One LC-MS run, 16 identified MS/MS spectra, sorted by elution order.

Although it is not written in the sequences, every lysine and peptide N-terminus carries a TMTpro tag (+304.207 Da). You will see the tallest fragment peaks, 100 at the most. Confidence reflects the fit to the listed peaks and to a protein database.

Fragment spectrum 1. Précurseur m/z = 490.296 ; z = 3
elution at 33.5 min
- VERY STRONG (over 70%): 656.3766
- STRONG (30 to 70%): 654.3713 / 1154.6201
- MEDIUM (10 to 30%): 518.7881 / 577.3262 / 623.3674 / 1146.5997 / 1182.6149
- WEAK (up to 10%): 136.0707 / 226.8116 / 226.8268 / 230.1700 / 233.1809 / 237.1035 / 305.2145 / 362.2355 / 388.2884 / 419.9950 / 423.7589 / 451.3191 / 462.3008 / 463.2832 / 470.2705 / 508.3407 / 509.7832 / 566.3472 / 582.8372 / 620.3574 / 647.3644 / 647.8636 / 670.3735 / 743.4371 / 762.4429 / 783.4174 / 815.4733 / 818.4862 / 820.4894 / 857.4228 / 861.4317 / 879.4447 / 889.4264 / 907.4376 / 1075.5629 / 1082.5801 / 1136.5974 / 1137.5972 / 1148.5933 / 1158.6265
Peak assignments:
ion	m/z
y1 +K	451.3191
y2 +D	566.3472
y3 +G	623.3674
b1 +G	362.2355
b2 +T	463.2832
b3 +N	577.3262
b5^2 +IR	423.7589
b7^2 +GD	509.7832
y4-NH3	762.4429
tag ion	305.2145
Interpretation: GTNIRGDK
Probability correct: 90%
Modifications: only the fixed ones
Matched intensity: 13%

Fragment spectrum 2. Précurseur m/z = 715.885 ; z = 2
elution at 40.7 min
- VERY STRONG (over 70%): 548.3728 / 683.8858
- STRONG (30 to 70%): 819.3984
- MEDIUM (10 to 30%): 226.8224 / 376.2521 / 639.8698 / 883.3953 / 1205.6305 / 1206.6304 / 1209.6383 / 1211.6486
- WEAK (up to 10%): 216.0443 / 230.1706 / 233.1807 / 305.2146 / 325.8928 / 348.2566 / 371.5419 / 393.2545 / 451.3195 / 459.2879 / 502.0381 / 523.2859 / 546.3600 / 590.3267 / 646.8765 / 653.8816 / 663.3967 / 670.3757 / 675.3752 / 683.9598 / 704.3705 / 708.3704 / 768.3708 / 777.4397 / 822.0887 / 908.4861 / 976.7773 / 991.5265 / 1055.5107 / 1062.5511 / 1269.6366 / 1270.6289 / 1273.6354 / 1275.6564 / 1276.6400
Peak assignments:
ion	m/z
y1 +K	451.3195
y2 +P	548.3728
y3 +D	663.3967
y4 +N	777.4397
y5 +M	908.4861
y6 +M[Oxidation]	1055.5107
b1 +A	376.2521
b2 +M[Oxidation]	523.2859
b4 +MN	768.3708
b5 +D	883.3953
b2-CH4SO	459.2879
b3-CH4SO	590.3267
b4-CH4SO	704.3705
b5-CH4SO	819.3984
a1	348.2566
precursor-CH4SO^2	683.8858
tag ion	305.2146
Interpretation: AM[Oxidation]MNDPK
Probability correct: 99%
Modifications: oxidation on M2
Matched intensity: 63%

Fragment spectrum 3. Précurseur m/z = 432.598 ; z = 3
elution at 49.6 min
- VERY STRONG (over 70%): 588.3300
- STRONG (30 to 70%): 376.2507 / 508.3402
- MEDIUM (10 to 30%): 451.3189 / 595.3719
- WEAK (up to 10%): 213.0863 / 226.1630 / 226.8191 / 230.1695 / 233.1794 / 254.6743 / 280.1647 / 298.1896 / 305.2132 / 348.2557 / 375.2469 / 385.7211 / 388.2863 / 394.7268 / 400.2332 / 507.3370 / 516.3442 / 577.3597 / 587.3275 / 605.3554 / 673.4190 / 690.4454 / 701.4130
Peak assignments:
ion	m/z
y1 +K	451.3189
y1^2	226.1630
y2 +G	508.3402
y2^2	254.6743
y3 +S	595.3719
y3^2	298.1896
b1 +A	376.2507
b3 +PD	588.3300
b4 +L	701.4130
y3-H2O	577.3597
y4-H2O	690.4454
a1	348.2557
a4	673.4190
internal-PD	213.0863
tag ion	305.2132
Interpretation: APDLSGK
Probability correct: 99%
Modifications: only the fixed ones
Matched intensity: 89%

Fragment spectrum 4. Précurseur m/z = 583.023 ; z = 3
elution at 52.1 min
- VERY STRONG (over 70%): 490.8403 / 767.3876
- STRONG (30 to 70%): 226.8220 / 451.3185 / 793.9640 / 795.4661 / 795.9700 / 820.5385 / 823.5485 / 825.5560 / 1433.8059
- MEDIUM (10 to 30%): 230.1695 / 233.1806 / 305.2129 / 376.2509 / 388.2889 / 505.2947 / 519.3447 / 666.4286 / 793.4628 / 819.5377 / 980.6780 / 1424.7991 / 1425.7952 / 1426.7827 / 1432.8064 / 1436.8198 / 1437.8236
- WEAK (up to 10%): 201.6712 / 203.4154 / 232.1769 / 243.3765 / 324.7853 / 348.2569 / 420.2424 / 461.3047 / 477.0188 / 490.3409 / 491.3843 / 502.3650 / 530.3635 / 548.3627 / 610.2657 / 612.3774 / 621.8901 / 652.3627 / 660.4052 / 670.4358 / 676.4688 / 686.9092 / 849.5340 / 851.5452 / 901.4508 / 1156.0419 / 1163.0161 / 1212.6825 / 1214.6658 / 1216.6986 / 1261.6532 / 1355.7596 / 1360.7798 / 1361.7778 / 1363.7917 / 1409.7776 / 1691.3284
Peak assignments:
ion	m/z
y1 +K	451.3185
y3 +PK	980.6780
y3^2	490.8403
y5^2 +FD	621.8901
b1 +A	376.2509
b2 +E	505.2947
b3 +F	652.3627
b4 +D	767.3876
a1	348.2569
tag ion	305.2129
Interpretation: AEFDPKK
Probability correct: 95%
Modifications: only the fixed ones
Matched intensity: 29%

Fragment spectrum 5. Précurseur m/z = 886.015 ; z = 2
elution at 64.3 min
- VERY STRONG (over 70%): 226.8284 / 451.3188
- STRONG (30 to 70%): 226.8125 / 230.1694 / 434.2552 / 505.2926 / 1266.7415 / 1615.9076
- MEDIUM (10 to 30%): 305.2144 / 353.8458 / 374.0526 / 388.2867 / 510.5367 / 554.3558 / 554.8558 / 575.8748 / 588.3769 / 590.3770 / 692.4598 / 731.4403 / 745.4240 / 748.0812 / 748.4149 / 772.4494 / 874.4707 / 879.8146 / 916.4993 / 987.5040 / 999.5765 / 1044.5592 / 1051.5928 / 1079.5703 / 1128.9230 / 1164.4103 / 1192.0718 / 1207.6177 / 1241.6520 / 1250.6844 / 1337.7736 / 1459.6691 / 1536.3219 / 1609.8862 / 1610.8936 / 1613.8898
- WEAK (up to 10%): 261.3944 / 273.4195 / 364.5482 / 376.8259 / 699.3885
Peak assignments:
ion	m/z
y1 +K	451.3188
y3 +QL	692.4598
y6 +SGY	999.5765
y9 +PGL	1266.7415
y10 +A	1337.7736
b1 +E	434.2552
b2 +A	505.2926
b5 +PGL	772.4494
b7 +SG	916.4993
b8 +Y	1079.5703
b9 +Q	1207.6177
tag ion	305.2144
Interpretation: EAPGLSGYQLK
Probability correct: 99%
Modifications: only the fixed ones
Matched intensity: 31%

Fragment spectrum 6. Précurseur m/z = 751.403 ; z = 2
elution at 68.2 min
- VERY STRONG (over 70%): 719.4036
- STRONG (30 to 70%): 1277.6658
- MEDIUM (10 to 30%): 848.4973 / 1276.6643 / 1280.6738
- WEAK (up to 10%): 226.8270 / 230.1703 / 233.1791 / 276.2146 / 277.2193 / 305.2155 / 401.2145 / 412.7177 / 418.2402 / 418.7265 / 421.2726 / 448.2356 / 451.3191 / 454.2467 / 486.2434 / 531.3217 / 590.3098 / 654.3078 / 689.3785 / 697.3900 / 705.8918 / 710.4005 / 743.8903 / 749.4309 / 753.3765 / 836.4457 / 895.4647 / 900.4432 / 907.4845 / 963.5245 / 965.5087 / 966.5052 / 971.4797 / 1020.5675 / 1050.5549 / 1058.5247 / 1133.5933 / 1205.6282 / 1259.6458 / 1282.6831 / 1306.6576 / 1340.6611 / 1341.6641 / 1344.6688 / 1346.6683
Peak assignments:
ion	m/z
y4	418.2402
y5 +L	531.3217
y7 +FA	749.4309
y8 +V	848.4973
y9 +D	963.5245
y10 +S	1050.5549
b3 +M[Oxidation]SD	654.3078
b4 +V	753.3765
b5 +F	900.4432
b6 +A	971.4797
y4-NH3	401.2145
b3-CH4SO	590.3098
b4-CH4SO	689.3785
b5-CH4SO	836.4457
b6-CH4SO	907.4845
b7-CH4SO	1020.5675
precursor-CH4SO^2	719.4036
tag ion	305.2155
Interpretation: M[Oxidation]SDVFALSVGR
Probability correct: 90%
Modifications: oxidation on M1
Matched intensity: 54%

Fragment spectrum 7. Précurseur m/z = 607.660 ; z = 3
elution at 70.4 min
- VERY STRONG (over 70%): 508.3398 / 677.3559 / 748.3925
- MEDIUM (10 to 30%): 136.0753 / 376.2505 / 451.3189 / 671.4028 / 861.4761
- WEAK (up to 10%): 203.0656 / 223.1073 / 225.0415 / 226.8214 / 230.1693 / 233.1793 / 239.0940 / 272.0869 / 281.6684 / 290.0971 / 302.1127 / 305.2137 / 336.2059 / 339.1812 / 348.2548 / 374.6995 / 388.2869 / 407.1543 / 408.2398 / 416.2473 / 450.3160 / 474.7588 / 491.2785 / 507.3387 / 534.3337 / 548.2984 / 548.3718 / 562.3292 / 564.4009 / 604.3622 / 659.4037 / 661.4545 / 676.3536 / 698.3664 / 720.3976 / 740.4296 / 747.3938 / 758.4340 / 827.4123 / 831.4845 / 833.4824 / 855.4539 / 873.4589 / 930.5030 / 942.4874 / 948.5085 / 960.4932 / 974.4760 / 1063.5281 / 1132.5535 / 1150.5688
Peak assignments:
ion	m/z
y1 +K	451.3189
y2 +G	508.3398
y3 +Y	671.4028
y3^2	336.2059
y4 +S	758.4340
y5 +D	873.4589
y6 +S	960.4932
b1 +A	376.2505
b2 +W	562.3292
b3 +D	677.3559
b4 +A	748.3925
b5 +I	861.4761
b6 +S	948.5085
b7 +D	1063.5281
b8 +S	1150.5688
y4-H2O	740.4296
y5-H2O	855.4539
y6-H2O	942.4874
b6-H2O	930.5030
b8-H2O	1132.5535
a1	348.2548
a2	534.3337
a4	720.3976
a5	833.4824
internal-SD	203.0656
internal-SDS-H2O	272.0869
internal-SDS	290.0971
internal-WD	302.1127
imm. Y	136.0753
tag ion	305.2137
Interpretation: AWDAISDSYGK
Probability correct: 99%
Modifications: only the fixed ones
Matched intensity: 84%

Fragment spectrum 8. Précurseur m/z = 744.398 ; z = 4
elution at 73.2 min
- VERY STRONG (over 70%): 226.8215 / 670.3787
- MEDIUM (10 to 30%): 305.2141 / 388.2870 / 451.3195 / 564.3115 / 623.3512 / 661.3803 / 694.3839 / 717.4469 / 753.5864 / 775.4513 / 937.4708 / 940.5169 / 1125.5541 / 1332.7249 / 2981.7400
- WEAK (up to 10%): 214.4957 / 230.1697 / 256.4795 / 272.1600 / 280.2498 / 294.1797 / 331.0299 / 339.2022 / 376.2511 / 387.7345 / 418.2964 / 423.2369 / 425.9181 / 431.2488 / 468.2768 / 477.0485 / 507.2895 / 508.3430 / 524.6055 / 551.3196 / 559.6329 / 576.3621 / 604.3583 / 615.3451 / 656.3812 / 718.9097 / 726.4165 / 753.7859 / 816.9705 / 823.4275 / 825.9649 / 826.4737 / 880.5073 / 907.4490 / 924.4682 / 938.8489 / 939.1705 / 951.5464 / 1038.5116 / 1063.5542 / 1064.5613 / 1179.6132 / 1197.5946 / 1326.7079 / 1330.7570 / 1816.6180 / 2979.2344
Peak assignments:
ion	m/z
y3 +FTR	423.2369
y5 +SI	623.3512
y6 +A	694.3839
y7 +E	823.4275
y8 +N	937.4708
y9 +T	1038.5116
y10 +S	1125.5541
b1 +A	376.2511
b2 +M	507.2895
b3 +G	564.3115
b6 +LDD	907.4490
b7^2 +K	670.3787
b8^2 +P	718.9097
b9^2 +I	775.4513
b10^2 +T	825.9649
b7-H2O^2	661.3803
b10-H2O^2	816.9705
internal-ASI	272.1600
tag ion	305.2141
Interpretation: AMGLDDKPITQASTNEASIFTR
Probability correct: 99%
Modifications: only the fixed ones
Matched intensity: 41%

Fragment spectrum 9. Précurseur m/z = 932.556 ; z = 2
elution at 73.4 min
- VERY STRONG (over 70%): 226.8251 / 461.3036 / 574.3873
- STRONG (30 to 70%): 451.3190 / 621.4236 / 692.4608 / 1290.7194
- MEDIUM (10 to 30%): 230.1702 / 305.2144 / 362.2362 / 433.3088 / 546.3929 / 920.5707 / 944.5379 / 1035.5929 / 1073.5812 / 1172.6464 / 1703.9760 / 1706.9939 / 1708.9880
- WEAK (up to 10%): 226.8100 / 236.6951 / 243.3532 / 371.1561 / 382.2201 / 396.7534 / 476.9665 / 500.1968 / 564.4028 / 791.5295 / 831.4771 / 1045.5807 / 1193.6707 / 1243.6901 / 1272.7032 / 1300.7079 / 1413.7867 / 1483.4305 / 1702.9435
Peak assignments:
ion	m/z
y1 +K	451.3190
y2 +L	564.4028
y3 +G	621.4236
y4 +A	692.4608
y5 +V	791.5295
y6 +E	920.5707
y7 +D	1035.5929
y9 +SA	1193.6707
y10 +P	1290.7194
b1 +G	362.2362
b2 +V	461.3036
b3 +I	574.3873
b7	944.5379
b8 +E	1073.5812
b9 +V	1172.6464
b10 +A	1243.6901
b11 +G	1300.7079
b12 +L	1413.7867
y10-H2O	1272.7032
a2	433.3088
a3	546.3929
a8	1045.5807
internal-PSAD	371.1561
internal-PSADE	500.1968
tag ion	305.2144
Interpretation: GVIPSADEVAGLK
Probability correct: 99%
Modifications: only the fixed ones
Matched intensity: 70%

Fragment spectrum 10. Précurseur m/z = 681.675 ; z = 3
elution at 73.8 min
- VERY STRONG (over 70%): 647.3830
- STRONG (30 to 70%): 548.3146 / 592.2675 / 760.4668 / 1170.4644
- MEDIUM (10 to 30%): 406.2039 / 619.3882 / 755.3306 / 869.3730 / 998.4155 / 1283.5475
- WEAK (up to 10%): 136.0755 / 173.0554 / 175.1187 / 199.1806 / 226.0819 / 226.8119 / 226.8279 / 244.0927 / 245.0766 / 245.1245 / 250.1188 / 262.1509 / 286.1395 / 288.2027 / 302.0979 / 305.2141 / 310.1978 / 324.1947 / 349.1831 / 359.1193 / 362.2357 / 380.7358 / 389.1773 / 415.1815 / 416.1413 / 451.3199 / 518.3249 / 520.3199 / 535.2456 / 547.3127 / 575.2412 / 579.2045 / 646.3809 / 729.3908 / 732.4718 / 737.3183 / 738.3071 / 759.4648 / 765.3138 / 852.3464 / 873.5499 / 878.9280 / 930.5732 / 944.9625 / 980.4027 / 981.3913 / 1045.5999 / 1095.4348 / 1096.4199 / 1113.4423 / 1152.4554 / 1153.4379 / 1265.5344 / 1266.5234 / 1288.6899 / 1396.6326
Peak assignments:
ion	m/z
y1 +R	175.1187
y2 +S	262.1509
y3 +S	349.1831
y4 +G	406.2039
y5 +E	535.2456
y6 +G	592.2675
y7 +Y	755.3306
y8 +N	869.3730
y9 +E	998.4155
y10 +D	1113.4423
y11 +G	1170.4644
y12 +I	1283.5475
y13 +I	1396.6326
b1 +G	362.2357
b2 +W	548.3146
b3 +V	647.3830
b4 +I	760.4668
b5 +I	873.5499
b6 +G	930.5732
b7 +D	1045.5999
b9 +EN	1288.6899
y2-NH3	245.1245
y4-NH3	389.1773
y6-NH3	575.2412
y7-H2O	737.3183
y7-NH3	738.3071
y8-NH3	852.3464
y9-H2O	980.4027
y9-NH3	981.3913
y10-H2O	1095.4348
y10-NH3	1096.4199
y11-H2O	1152.4554
y11-NH3	1153.4379
y12-H2O	1265.5344
y12-NH3	1266.5234
a2	520.3199
a3	619.3882
a4	732.4718
internal-GD	173.0554
internal-EN-H2O	226.0819
internal-EN	244.0927
internal-DE	245.0766
internal-IGD	286.1395
internal-GDE	302.0979
internal-DEN	359.1193
internal-IGDE	415.1815
internal-GDEN	416.1413
imm. Y	136.0755
tag ion	305.2141
Interpretation: GWVIIGDENYGEGSSR
Probability correct: 99%
Modifications: only the fixed ones
Matched intensity: 91%

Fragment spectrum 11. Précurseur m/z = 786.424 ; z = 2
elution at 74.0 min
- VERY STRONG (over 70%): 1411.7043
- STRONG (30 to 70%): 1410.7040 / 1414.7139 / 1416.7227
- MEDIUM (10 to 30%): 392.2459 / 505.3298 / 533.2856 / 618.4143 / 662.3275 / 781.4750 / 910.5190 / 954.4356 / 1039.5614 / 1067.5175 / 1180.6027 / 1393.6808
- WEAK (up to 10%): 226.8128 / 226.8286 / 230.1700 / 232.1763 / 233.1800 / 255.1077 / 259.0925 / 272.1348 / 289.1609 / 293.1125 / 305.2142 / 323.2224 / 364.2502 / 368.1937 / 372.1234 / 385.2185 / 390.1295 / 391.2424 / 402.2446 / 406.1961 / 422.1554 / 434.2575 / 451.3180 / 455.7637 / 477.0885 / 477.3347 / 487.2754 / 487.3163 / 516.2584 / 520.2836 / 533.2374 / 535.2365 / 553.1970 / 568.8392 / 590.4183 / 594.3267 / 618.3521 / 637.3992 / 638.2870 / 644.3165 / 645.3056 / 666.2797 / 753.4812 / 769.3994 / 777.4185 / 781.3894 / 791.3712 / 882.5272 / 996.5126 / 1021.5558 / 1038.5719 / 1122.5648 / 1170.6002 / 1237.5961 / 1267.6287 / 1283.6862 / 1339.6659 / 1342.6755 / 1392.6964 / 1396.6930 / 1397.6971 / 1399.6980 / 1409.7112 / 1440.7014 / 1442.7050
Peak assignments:
ion	m/z
y2 +NR	289.1609
y3 +L	402.2446
y4 +M	533.2856
y5 +E	662.3275
y6 +E	791.3712
y7 +Y	954.4356
y8 +I	1067.5175
y9 +I	1180.6027
b1 +S	392.2459
b2 +I	505.3298
b3 +I	618.4143
b4 +Y	781.4750
b5 +E	910.5190
b6 +E	1039.5614
b7 +M	1170.6002
b8 +L	1283.6862
y2-NH3	272.1348
y3-NH3	385.2185
y4-NH3	516.2584
y5-H2O	644.3165
y5-NH3	645.3056
b2-H2O	487.3163
b6-H2O	1021.5558
a1	364.2502
a2	477.3347
a3	590.4183
a4	753.4812
a5	882.5272
precursor-H2O^2	777.4185
internal-EEM-H2O	372.1234
internal-EEM	390.1295
internal-IYE	406.1961
internal-YEE	422.1554
internal-IYEE	535.2365
internal-YEEM	553.1970
tag ion	305.2142
Interpretation: SIIYEEMLNR
Probability correct: 99%
Modifications: only the fixed ones
Matched intensity: 36%

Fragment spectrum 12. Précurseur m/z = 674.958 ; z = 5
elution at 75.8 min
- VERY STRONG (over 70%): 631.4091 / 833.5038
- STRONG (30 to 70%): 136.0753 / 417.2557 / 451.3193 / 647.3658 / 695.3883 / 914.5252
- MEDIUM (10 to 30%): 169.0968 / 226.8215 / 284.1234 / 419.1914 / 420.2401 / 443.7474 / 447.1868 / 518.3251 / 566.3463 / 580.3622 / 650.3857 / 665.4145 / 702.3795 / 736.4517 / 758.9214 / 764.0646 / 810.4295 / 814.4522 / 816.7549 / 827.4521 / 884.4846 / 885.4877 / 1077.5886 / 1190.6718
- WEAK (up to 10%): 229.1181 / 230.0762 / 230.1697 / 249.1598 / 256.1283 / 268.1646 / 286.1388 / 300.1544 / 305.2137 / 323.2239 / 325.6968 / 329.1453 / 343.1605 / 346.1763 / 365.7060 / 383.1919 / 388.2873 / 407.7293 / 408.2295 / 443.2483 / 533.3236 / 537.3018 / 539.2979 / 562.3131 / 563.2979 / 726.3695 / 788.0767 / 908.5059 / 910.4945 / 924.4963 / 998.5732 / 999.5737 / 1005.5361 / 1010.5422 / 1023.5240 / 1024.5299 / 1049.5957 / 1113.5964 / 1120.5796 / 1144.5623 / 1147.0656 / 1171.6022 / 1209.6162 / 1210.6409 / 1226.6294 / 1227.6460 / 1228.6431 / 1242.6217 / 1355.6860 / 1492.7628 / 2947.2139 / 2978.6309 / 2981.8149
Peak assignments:
ion	m/z
y1 +K	451.3193
y11^2	702.3795
y12^2 +I	758.9214
y13^2 +H	827.4521
y15^2 +GH	924.4963
y17^2 +EA	1024.5299
y18^3 +E	726.3695
y19^3 +L	764.0646
y21^3 +SA	816.7549
b1 +D	420.2401
b2 +I	533.3236
b3 +N	647.3658
b4 +Y	810.4295
b6 +LS	1010.5422
imm. Y	136.0753
tag ion	305.2137
Interpretation: DINYLSALEEAGHHIAPAARDEAGNK
Probability correct: 99%
Modifications: only the fixed ones
Matched intensity: 28%
Looks chimeric with: GGVIPGEYIPAVDK (3+, m/z 675.06): b3 518.3251, y2 566.3463, b4 631.4091, y3 665.4145, y4 736.4517, y5 833.5038, b7 914.5252, b8 1077.5886, b9 1190.6718

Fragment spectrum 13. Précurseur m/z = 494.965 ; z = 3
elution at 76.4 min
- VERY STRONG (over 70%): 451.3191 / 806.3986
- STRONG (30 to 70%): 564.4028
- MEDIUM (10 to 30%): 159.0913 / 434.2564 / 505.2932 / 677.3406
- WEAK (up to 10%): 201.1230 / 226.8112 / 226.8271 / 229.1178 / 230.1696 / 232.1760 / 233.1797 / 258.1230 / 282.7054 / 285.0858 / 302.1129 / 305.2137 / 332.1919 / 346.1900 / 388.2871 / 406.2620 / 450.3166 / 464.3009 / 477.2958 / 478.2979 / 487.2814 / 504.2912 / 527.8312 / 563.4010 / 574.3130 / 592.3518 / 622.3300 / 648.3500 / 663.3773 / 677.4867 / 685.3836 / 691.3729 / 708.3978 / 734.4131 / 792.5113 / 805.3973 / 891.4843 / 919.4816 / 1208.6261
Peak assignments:
ion	m/z
y1 +K	451.3191
y2 +I	564.4028
y2^2	282.7054
y3 +I	677.4867
y4 +D	792.5113
b1 +E	434.2564
b2 +A	505.2932
b3 +W	691.3729
b4 +D	806.3986
b5 +I	919.4816
b2-H2O	487.2814
a1	406.2620
a2	477.2958
a3	663.3773
a5	891.4843
internal-DI-CO	201.1230
internal-DI	229.1178
internal-AW	258.1230
internal-WD	302.1129
imm. W	159.0913
tag ion	305.2137
Interpretation: EAWDIIK
Probability correct: 99%
Modifications: only the fixed ones
Matched intensity: 82%

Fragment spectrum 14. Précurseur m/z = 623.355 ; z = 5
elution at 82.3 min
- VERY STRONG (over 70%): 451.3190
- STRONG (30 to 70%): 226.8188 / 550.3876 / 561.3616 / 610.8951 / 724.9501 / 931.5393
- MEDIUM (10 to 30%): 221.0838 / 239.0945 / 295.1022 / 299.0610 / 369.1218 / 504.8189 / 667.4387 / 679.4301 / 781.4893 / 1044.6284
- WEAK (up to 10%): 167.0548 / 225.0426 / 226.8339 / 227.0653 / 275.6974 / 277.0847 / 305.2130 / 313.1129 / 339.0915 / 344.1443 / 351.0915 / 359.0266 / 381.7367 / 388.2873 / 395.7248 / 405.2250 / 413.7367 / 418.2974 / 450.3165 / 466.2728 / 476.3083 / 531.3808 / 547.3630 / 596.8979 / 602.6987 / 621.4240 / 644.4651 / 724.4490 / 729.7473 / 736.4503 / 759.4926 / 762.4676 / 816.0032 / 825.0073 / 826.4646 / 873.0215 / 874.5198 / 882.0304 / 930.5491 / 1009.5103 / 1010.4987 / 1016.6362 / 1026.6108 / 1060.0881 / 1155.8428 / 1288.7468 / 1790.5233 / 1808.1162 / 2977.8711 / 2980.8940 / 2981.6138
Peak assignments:
ion	m/z
y1 +K	451.3190
y2 +V	550.3876
y2^2	275.6974
y3 +A	621.4240
y4 +D	736.4503
b3^2 +KVD	476.3083
b4^2 +G	504.8189
b5^2 +L	561.3616
b6^2 +V	610.8951
b7^2 +L	667.4387
b8^2 +D	724.9501
b9^2 +L	781.4893
b10^2 +S	825.0073
b11^2 +N	882.0304
b10-H2O^2	816.0032
b11-H2O^2	873.0215
tag ion	305.2130
Interpretation: KVDGLVLDLSNNGGGSLEDAVK
Probability correct: 90%
Modifications: only the fixed ones
Matched intensity: 51%
Looks chimeric with: ILLDDGLM[Oxidation]EVK (3+, m/z 624.03): b2 531.3808, b3 644.4651, y3 679.4301, b4 759.4926, y4 826.4646, b5 874.5198, b6 931.5393, b7 1044.6284

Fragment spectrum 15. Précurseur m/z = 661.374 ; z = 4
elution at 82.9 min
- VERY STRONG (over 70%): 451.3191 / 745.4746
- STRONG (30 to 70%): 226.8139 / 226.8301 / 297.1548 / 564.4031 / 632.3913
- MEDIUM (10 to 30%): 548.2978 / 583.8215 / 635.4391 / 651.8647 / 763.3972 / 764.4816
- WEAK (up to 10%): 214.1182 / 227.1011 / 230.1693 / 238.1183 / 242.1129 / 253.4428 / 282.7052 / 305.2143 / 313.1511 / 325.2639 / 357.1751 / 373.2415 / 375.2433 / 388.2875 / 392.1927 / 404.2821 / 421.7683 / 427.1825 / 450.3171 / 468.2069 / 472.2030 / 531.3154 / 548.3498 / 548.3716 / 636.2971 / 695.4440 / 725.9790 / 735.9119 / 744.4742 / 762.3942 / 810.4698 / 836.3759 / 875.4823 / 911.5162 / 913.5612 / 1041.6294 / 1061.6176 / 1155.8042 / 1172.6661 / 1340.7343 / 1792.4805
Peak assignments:
ion	m/z
y1 +K	451.3191
y2 +L	564.4031
y2^2	282.7052
y3 +A	635.4391
y4 +E	764.4816
y7 +PEA	1061.6176
y7^2	531.3154
y10^2 +PGS	651.8647
y12^2 +PA	735.9119
b1 +V	404.2821
b3 +ID	632.3913
b4 +L	745.4746
b6 +PA	913.5612
b7 +Q	1041.6294
b8 +M	1172.6661
internal-PE	227.1011
internal-PGS	242.1129
internal-PAQ	297.1548
internal-APGS	313.1511
internal-PEAE	427.1825
internal-PGSPE	468.2069
tag ion	305.2143
Interpretation: VIDLPAQMPAPGSPEAEALK
Probability correct: 99%
Modifications: only the fixed ones
Matched intensity: 61%

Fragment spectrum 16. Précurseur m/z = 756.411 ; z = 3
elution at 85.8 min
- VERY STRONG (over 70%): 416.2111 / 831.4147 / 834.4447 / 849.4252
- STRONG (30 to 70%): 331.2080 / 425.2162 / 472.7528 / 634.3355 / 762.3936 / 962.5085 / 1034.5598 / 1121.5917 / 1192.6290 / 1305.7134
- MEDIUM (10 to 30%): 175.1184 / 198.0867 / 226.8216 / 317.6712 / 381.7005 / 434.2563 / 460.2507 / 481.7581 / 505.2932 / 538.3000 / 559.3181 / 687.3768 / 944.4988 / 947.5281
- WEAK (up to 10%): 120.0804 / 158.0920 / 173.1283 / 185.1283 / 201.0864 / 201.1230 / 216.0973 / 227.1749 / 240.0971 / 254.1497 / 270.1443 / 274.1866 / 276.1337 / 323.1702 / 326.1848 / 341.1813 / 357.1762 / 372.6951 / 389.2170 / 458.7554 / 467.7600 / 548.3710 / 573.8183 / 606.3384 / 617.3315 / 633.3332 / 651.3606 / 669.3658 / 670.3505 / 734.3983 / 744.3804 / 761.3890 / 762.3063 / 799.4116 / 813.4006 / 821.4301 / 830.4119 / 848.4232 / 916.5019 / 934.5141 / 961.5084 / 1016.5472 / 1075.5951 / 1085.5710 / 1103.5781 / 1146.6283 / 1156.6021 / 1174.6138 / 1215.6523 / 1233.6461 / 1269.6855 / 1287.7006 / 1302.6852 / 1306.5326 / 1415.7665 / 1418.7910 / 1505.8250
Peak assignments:
ion	m/z
y1 +R	175.1184
y2 +V	274.1866
y3 +G	331.2080
y4 +E	460.2507
y5 +V	559.3181
y6 +Q	687.3768
y7 +F	834.4447
y8 +L	947.5281
y9 +S	1034.5598
y10 +S	1121.5917
y11 +A	1192.6290
y12 +L	1305.7134
y13 +I	1418.7910
y14 +S	1505.8250
b1 +E	434.2563
b2 +A	505.2932
b3 +E	634.3355
b4 +Q	762.3936
b5 +S	849.4252
b6 +I	962.5085
b7 +L	1075.5951
b8 +A	1146.6283
y1-NH3	158.0920
y6-H2O	669.3658
y6-NH3	670.3505
y9-H2O	1016.5472
y10-H2O	1103.5781
y11-H2O	1174.6138
y12-H2O	1287.7006
b4-H2O	744.3804
b5-H2O	831.4147
b6-H2O	944.4988
b9-H2O	1215.6523
b10-H2O	1302.6852
b11-H2O	1415.7665
a3	606.3384
a4	734.3983
a5	821.4301
a6	934.5141
internal-SI-CO	173.1283
internal-LA	185.1283
internal-QS-H2O	198.0867
internal-AE	201.0864
internal-SI	201.1230
internal-QS	216.0973
internal-IL	227.1749
internal-FQ	276.1337
internal-QVE	357.1762
internal-LFQ	389.2170
imm. F	120.0804
Interpretation: EAEQSILASSLFQVEGVR
Probability correct: 99%
Modifications: only the fixed ones
Matched intensity: 71%

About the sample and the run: The sample is from Bdellovibrio bacteriovorus HD100. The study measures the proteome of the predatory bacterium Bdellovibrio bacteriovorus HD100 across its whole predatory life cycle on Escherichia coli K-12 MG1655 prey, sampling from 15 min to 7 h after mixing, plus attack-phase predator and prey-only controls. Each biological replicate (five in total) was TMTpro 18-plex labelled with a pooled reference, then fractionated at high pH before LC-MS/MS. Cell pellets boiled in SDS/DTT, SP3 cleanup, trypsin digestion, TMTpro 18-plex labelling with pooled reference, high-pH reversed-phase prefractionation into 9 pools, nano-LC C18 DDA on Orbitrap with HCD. Sample details: strain: HD100 and K-12 MG1655; material: cell pellet; genotype: wild type; medium: Ca/HEPES buffer. Enzyme used for proteolysis: trypsin. The peptides were measured on Orbitrap Fusion Lumos.